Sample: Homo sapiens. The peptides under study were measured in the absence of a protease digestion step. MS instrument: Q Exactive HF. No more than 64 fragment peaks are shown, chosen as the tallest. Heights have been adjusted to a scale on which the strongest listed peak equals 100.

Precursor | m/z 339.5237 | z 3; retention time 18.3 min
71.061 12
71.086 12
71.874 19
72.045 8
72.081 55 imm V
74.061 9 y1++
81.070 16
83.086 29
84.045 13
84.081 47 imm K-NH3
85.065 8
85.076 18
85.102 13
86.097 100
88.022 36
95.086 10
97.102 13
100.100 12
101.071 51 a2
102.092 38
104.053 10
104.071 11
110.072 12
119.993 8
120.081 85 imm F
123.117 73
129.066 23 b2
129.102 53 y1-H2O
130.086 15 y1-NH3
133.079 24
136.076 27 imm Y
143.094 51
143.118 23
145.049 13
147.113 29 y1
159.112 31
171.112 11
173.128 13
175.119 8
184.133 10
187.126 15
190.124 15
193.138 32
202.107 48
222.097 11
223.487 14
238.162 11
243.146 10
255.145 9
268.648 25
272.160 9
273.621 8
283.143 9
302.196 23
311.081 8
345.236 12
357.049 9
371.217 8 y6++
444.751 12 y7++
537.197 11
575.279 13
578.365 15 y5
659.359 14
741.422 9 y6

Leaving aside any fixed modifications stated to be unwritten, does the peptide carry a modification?
No.

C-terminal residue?
Lysine (K)

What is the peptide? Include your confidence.
GAFYKGFVK [95%]

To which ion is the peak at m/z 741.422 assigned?
The signal at m/z 741.422 corresponds to y6, namely the last 6 residues (YKGFVK), charge 1+.

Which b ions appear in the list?
b2.

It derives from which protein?
RNA-binding protein FXR2 (FXR2, P51116), residues 23 to 31.